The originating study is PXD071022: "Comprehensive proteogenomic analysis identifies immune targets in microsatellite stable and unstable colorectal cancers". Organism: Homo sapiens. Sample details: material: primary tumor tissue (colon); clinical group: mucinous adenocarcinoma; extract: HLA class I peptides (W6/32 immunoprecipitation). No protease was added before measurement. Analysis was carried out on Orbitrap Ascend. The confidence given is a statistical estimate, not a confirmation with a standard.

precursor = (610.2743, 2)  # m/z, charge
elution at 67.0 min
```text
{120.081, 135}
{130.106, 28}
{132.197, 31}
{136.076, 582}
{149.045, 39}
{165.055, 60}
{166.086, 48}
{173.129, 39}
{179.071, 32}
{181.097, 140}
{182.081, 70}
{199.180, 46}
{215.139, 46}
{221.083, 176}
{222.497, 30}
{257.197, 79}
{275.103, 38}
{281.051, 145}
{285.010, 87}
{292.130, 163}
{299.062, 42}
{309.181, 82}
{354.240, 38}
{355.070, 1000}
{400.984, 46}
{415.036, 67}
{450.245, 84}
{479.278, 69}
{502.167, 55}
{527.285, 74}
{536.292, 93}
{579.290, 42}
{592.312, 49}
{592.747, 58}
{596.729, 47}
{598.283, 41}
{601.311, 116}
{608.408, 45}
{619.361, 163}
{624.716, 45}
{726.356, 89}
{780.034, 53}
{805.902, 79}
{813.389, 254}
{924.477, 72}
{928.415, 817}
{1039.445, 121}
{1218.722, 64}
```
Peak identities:
- 166.086: y1
- 450.245: y3
- 579.290: y4
- 726.356: y5
- 813.389: y6
- 928.415: y7
- 292.130: b2
- 1039.445: y8-17
- 275.103: b2-17
- 120.081: imm. F
- 136.076: imm. Y
Plausible peptides:
1. YQDSFEQRF [firm, 99%]
PTMs: none | Elemental formula: C55H74N14O18 | Theoretical neutral mass: 1218.5306 Da | Share of listed intensity explained: 41% | Bonds covered: 6 of 8 | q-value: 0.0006 | Protein match: Cullin-4B (CUL4B, Q13620)